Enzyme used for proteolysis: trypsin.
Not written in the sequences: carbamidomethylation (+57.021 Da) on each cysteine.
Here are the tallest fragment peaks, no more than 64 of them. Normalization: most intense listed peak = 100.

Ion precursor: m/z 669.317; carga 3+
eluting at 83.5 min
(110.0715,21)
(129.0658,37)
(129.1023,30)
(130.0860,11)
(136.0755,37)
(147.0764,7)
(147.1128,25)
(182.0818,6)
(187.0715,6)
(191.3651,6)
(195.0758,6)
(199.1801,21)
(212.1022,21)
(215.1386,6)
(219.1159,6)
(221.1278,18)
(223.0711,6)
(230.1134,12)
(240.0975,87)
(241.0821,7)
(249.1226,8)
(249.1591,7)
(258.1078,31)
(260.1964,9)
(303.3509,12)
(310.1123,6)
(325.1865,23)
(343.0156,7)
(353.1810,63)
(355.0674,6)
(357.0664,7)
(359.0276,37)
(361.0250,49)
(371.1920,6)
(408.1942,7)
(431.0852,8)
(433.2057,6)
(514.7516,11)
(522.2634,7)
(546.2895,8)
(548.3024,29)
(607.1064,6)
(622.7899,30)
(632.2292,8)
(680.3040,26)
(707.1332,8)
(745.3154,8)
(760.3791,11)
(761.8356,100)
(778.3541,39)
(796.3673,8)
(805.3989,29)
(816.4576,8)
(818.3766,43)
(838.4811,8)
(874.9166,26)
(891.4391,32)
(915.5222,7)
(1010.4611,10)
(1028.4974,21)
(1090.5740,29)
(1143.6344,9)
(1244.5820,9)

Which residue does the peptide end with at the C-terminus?
The residue is lysine (K).

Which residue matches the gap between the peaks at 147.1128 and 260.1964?
Taking the difference yields 113.0836, in agreement with leucine or isoleucine (L/I), residue mass 113.0841.

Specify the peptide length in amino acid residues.
It contains 17 residues.

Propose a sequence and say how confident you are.
#1 EQLLYDSEHIDDNSSIK, firm, 99%

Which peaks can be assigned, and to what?
110.0715 imm H; 129.1023 y1-H2O; 130.0860 y1-NH3; 136.0755 imm Y; 147.1128 y1; 230.1134 a2; 240.0975 b2-H2O; 241.0821 b2-NH3; 258.1078 b2; 260.1964 y2; 353.1810 b3-H2O; 371.1920 b3; 514.7516 y9(2+); 548.3024 y5; 622.7899 y11(2+); 680.3040 y12(2+); 761.8356 y13(2+); 778.3541 y7; 818.3766 y14(2+); 874.9166 y15(2+); 891.4391 y8; 1028.4974 y9; 1244.5820 y11

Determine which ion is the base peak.
Identity of m/z 761.8356: y13(2+) - the last 13 residues (YDSEHIDDNSSIK), charge 2+.

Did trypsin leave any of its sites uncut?
No missed cleavages.